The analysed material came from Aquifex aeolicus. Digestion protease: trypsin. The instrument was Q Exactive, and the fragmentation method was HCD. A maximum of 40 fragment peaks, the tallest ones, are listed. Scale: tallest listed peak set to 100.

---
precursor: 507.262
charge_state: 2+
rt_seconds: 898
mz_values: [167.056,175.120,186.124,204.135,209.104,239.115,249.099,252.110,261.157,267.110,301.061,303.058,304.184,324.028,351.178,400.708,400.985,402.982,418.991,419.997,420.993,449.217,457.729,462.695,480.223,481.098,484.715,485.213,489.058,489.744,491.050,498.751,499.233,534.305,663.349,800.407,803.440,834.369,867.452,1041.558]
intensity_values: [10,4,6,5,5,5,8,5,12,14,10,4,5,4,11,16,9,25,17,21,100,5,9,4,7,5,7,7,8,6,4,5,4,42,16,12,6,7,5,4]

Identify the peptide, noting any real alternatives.
#1 VNHEPYVR (high)

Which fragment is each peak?
- 175.120: y1 +R
- 534.305: y4 +PYV
- 663.349: y5 +E
- 800.407: y6 +H
- 400.708: y6++
- 457.729: y7++ +N
- 351.178: b3 +VNH
- 480.223: b4 +E
- 449.217: y7-NH3++
- 186.124: a2
- 498.751: prec-NH3++

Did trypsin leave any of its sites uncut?
None were missed.

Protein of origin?
citrate synthase (unknown stereospecificity) (gltA, O66541), residues 14 to 21.